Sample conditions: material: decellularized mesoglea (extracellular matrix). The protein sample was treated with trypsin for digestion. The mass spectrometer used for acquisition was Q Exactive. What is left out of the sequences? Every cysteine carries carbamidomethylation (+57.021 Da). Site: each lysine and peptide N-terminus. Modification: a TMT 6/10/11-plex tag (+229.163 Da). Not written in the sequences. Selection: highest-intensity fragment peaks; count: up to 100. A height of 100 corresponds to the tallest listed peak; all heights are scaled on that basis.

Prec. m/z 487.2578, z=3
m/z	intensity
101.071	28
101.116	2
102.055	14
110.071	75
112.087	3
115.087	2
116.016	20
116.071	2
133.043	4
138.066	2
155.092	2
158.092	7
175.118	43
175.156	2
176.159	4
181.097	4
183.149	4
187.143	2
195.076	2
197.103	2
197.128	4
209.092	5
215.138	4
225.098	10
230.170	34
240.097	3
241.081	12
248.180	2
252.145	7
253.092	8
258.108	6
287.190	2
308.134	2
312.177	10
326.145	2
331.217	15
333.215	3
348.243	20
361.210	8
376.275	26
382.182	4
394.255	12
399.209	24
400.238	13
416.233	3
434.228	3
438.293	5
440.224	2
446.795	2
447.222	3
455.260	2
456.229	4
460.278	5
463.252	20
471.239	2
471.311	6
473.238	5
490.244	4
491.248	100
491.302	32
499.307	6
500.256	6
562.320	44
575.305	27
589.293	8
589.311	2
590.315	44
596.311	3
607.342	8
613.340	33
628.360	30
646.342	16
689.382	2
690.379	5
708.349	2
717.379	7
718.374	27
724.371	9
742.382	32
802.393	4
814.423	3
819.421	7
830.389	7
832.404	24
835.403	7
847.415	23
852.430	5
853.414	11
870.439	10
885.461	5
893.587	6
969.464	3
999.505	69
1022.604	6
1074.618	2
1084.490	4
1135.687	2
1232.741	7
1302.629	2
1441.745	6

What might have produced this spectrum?
  TCVQEITSHR [secure, 99%]

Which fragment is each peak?
101.07 [imm(Q)], 102.06 [imm(E)], 110.07 [imm(H)], 112.09 [imm(R-NH3)], 133.04 [imm(C(cam))], 158.09 [y1-NH3], 175.12 [y1], 187.14 [internal IT-CO], 197.10 [internal SH-CO], 197.13 [internal IT-H2O], 215.14 [internal IT], 225.10 [internal SH], 230.17 [intact tag], 240.10 [internal QE-H2O], 258.11 [internal QE], 308.13 [internal TSH-H2O], 312.18 [y2], 326.15 [internal TSH], 331.22 [b1], 382.18 [y3-NH3], 399.21 [y3], 463.25 [a2], 473.24 [b2-H2O], 491.25 [b2], 500.26 [y4], 562.32 [a3], 590.32 [b3], 596.31 [y5-NH3], 613.34 [y5], 690.38 [a4], 718.37 [b4], 724.37 [y6-H2O], 742.38 [y6], 819.42 [a5], 830.39 [b5-NH3], 847.42 [b5], 852.43 [y7-H2O], 853.41 [y7-NH3], 870.44 [y7]

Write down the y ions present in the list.
y1, y2, y3, y4, y5, y6 and y7.

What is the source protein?
Striatin N-terminal domain-containing protein (NEMVEDRAFT_v1g83462, A7RJ76), residues 618 to 627.